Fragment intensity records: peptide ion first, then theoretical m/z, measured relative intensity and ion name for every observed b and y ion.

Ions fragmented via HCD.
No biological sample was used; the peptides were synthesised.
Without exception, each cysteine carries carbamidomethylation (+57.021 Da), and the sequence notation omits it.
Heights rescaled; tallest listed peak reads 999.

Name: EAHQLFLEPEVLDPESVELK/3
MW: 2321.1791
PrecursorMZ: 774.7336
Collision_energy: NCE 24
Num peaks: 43
147.113 29 y1
260.197 50 y2
363.682 13 b6^2
389.239 45 y3
401.221 263 y7^2
420.224 24 b7^2
458.735 52 y8^2
466.204 49 b4
484.745 63 b8^2
488.308 16 y4
515.277 12 y9^2
533.272 61 b9^2
564.811 37 y10^2
575.340 44 y5
579.289 116 b5
597.793 206 b10^2
647.327 268 b11^2
677.859 999 y12^2
703.869 62 b12^2
704.383 61 y6
726.357 194 b6
742.380 24 y13^2
761.383 28 b13^2
798.922 3 y14^2
801.435 804 y7
839.441 267 b7
916.462 617 y8
917.947 4 b16^2
928.998 3 y16^2
967.481 5 b17^2
968.484 917 b8
1029.546 470 y9
1032.002 5 b18^2
1065.536 5 b9
1088.544 6 b19^2
1128.615 149 y10
1194.579 180 b10
1257.657 38 y11
1293.647 82 b11
1354.710 138 y12
1406.731 13 b12
1483.753 4 y13
1521.758 33 b13

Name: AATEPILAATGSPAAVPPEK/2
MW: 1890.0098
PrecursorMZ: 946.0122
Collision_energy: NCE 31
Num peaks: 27
143.081 20 b2
147.113 9 y1
244.129 46 b3
276.155 11 y2
373.172 15 b4
373.208 71 y3
470.261 999 y4
569.329 42 y5
583.309 33 b6
640.366 19 y6
696.393 34 b7
711.404 28 y7
759.930 10 y16^2
767.430 25 b8
808.456 64 y8
838.467 11 b9
895.488 28 y9
939.515 7 b10
952.510 68 y10
1053.557 80 y11
1083.568 6 b12
1124.595 100 y12
1195.632 109 y13
1308.716 58 y14
1322.695 6 b15
1421.800 13 y15
1518.853 43 y16

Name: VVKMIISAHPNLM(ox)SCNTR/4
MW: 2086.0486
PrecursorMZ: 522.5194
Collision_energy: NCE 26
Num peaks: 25
175.119 100 y1
199.144 155 b2
275.624 35 y4^2
276.167 99 y2
319.140 125 y5^2
327.239 31 b3
390.210 575 y3
392.657 48 y6^2
458.280 37 b4
484.268 48 b13^3
490.292 30 b9^2
513.279 195 b14^3
550.240 318 y4
554.747 34 y9^2
571.364 206 b5
595.839 528 b11^2
630.311 156 y16^3
637.272 996 y5
652.381 999 b12^2
702.311 227 y12^2
725.899 213 b13^2
758.853 67 y13^2
769.415 82 b14^2
849.430 40 b15^2
979.576 46 b9

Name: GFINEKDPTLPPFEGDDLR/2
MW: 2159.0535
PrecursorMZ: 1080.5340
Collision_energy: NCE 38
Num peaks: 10
175.119 263 y1
205.097 158 b2
288.203 999 y2
318.181 59 b3
403.230 242 y3
575.278 181 y5
948.442 119 y8
1045.495 450 y9
1158.579 50 y10
1356.679 297 y12

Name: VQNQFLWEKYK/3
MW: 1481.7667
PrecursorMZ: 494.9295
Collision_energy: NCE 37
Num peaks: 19
147.113 442 y1
219.639 7 y3^2
228.134 791 b2
284.160 8 y4^2
310.176 999 y2
342.177 192 b3
377.200 84 y5^2
433.742 72 y6^2
438.271 681 y3
470.236 300 b4
507.276 27 y7^2
567.314 532 y4
617.304 100 b5
628.327 24 y9^2
753.393 719 y5
866.477 308 y6
1013.545 215 y7
1141.604 22 y8
1255.647 11 y9

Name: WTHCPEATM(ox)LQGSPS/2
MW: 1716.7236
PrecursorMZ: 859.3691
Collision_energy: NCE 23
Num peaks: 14
203.103 999 y2
290.135 110 y3
347.156 68 y4
475.215 82 y5
585.224 63 b4
686.295 106 b11^2
758.321 350 b13^2
811.319 44 b6
882.356 83 b7
983.404 47 b8
1130.439 52 b9
1243.523 125 b10
1371.582 172 b11
1515.635 441 b13

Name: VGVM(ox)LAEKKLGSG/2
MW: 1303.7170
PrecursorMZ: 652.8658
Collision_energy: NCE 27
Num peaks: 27
157.097 90 b2
163.071 90 y2
220.093 71 y3
256.166 311 b3
333.177 120 y4
403.201 465 b4
451.769 44 y9^2
461.272 310 y5
486.781 142 b9^2
516.285 233 b5
525.287 999 y10^2
543.323 730 b10^2
571.834 487 b11^2
574.821 552 y11^2
587.322 122 b6
589.367 410 y6
603.332 871 y12^2
615.350 356 b12^2
716.365 140 b7
718.409 343 y7
789.446 728 y8
844.460 57 b8
902.531 431 y9
972.555 115 b9
1049.566 189 y10
1085.639 36 b10
1142.660 18 b11

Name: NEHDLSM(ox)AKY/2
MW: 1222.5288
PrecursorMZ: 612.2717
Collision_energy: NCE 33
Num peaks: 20
182.081 165 y1
244.093 117 b2
310.176 470 y2
348.651 15 b6^2
381.152 309 b3
381.213 132 y3
422.169 48 b7^2
490.729 999 y8^2
496.179 452 b4
521.735 61 b9^2
528.249 258 y4
555.250 107 y9^2
609.263 378 b5
615.281 224 y5
696.295 302 b6
728.365 223 y6
843.392 540 y7
914.367 586 b8
980.451 328 y8
1042.462 18 b9

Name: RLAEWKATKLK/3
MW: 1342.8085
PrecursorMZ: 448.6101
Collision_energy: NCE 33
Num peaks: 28
147.113 198 y1
235.640 1 b4^2
245.173 4 y4^2
260.197 147 y2
270.192 38 b2
280.692 17 y5^2
328.679 9 b5^2
341.230 159 b3
344.739 40 y6^2
388.292 72 y3
392.727 11 b6^2
428.245 113 b7^2
437.779 54 y7^2
470.272 999 b4
478.769 34 b8^2
489.340 140 y4
537.819 3 y9^2
542.817 92 b9^2
560.377 420 y5
594.361 3 y10^2
599.359 52 b10^2
656.352 261 b5
688.472 94 y6
784.446 61 b6
855.484 28 b7
874.551 8 y7
956.531 19 b8
1084.626 3 b9

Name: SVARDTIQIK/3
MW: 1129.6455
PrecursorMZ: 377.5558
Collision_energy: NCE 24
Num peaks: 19
147.113 20 y1
187.108 61 b2
207.627 1 b4^2
251.173 2 y4^2
258.145 1 b3
260.197 15 y2
315.664 4 b6^2
388.255 14 y3
436.235 2 b8^2
437.261 12 y7^2
472.780 999 y8^2
501.340 9 y4
522.314 87 y9^2
529.273 3 b5
602.387 4 y5
630.321 12 b6
717.414 4 y6
743.405 2 b7
871.463 1 b8

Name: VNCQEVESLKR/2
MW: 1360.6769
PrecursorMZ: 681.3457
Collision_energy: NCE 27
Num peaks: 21
175.119 208 y1
214.119 245 b2
303.214 91 y2
374.149 214 b3
416.298 51 y3
494.775 27 y8^2
502.208 59 b4
503.330 252 y4
574.790 999 y9^2
631.250 145 b5
631.812 933 y10^2
632.373 223 y5
730.319 50 b6
731.441 456 y6
859.361 28 b7
860.484 472 y7
946.393 13 b8
988.542 382 y8
1059.478 14 b9
1148.573 366 y9
1262.616 44 y10

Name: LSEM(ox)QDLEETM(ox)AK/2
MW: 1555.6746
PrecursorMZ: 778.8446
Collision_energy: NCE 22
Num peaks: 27
147.113 129 y1
201.123 115 b2
218.150 194 y2
330.166 116 b3
365.185 254 y3
466.233 545 y4
477.201 346 b4
540.747 22 y9^2
595.276 690 y5
605.260 280 b5
614.265 556 y10^2
678.786 999 y11^2
720.287 343 b6
722.303 738 y12^2
724.318 839 y6
833.371 225 b7
837.402 525 y7
952.429 668 y8
962.414 210 b8
1080.488 558 y9
1091.456 154 b9
1192.504 80 b10
1227.523 287 y10
1339.539 83 b11
1356.566 80 y11
1410.576 60 b12
1443.598 17 y12

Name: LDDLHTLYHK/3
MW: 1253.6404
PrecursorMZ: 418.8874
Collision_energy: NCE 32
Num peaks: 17
147.113 914 y1
229.118 220 b2
284.172 835 y2
297.648 26 b5^2
344.145 160 b3
348.172 122 b6^2
399.716 848 y6^2
456.259 352 y7^2
513.772 269 y8^2
560.319 328 y4
571.285 862 y9^2
594.288 32 b5
661.367 999 y5
695.336 422 b6
798.426 437 y6
808.420 41 b7
911.510 31 y7

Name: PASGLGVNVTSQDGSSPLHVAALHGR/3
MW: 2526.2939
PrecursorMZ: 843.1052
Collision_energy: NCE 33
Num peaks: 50
169.097 595 b2
175.119 161 y1
232.140 296 y2
256.129 403 b3
313.151 532 b4
362.217 11 y7^2
369.199 436 y3
426.235 350 b5
430.746 292 y8^2
482.283 281 y4
483.256 281 b6
487.288 23 y9^2
535.815 290 y10^2
553.320 349 y5
579.331 110 y11^2
582.325 263 b7
622.847 28 y12^2
624.358 999 y6
651.357 354 y13^2
696.367 143 b8
708.871 93 y14^2
723.426 555 y7
772.900 69 y15^2
795.436 138 b9
816.416 245 y16^2
860.485 405 y8
866.940 445 y17^2
896.484 34 b10
902.945 46 b19^2
916.474 159 y18^2
952.479 18 b20^2
973.496 360 y19^2
983.516 24 b11
1023.030 130 y20^2
1023.516 120 b22^2
1051.541 330 y21^2
1070.622 442 y10
1108.083 35 y22^2
1136.593 85 y23^2
1157.654 124 y11
1180.109 162 y24^2
1215.628 66 y25^2
1226.601 32 b13
1244.686 52 y12
1301.707 215 y13
1416.734 122 y14
1457.687 23 b16
1544.793 43 y15
1631.825 65 y16
1732.873 70 y17